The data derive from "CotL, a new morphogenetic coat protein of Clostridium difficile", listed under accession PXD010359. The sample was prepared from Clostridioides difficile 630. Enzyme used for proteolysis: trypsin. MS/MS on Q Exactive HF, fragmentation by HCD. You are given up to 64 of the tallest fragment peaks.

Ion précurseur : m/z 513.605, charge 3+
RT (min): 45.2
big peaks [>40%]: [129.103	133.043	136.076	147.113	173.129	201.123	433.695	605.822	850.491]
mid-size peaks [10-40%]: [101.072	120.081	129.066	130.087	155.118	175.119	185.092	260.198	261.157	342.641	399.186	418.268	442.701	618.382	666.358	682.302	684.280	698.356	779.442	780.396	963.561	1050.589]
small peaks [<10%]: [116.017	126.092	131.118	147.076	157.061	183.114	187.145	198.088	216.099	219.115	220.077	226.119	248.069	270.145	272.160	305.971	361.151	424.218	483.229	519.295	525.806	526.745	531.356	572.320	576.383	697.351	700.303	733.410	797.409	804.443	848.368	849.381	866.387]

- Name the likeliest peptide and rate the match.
  AGSLC[+57.0215]SLALNKYNK - near certain, 99%

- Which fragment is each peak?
  y1 +K	147.11
y2 +N	261.16
y3 +Y	424.22
y5 +NK	666.36
y6 +L	779.44
y7 +A	850.49
y8 +L	963.56
y9 +S	1050.59
y9²⁺	525.81
y10²⁺ +C[+57.0215]	605.82
b2 +AG	129.07
b3 +S	216.10
y1-H2O	129.10
y1-NH3	130.09
y12-NH3²⁺	697.35
b3-H2O	198.09
a2	101.07
internal SLA	272.16
internal LNKY	519.30
imm(C(cam))	133.04
imm(Y)	136.08

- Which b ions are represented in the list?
  b2 and b3.

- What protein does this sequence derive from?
  Peptidase, M22 family (CD630_01500, Q18CP2), residues 190 to 203.